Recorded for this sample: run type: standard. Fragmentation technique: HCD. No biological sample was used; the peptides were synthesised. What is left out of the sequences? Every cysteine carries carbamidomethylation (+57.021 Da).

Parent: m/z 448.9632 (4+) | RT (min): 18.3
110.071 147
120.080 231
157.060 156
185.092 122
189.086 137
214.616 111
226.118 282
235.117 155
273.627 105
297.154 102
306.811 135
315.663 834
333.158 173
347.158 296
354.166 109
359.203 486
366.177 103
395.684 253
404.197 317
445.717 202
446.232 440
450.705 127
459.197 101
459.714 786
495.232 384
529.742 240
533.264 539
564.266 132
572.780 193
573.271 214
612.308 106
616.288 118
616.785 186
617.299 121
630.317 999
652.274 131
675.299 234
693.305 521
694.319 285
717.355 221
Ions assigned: immonium H (110.071), immonium F (120.080), internal SP (185.092), y4-18^2 (214.616), internal PQ (226.118), b2 (235.117), b5^2 (273.627), internal PQA (297.154), b8^3 (306.811), y6^2 (315.663), b6^2 (347.158), b3-18 (354.166), y3 (359.203), b7^2 (395.684), y4 (446.232), b8-18^2 (450.705), internal HSSF (459.197), b8^2 (459.714), b9^2 (495.232), b10-18^2 (529.742), y5 (533.264), y6-18 (612.308), y6 (630.317), b6-18 (675.299), b6 (693.305), y7 (717.355)
Best candidate: HPHSSFPQASSPSSPSR
Estimated probability: 0.99
PTMs: none
Molecular formula: C76H113N25O26
Bond coverage: 11 of 16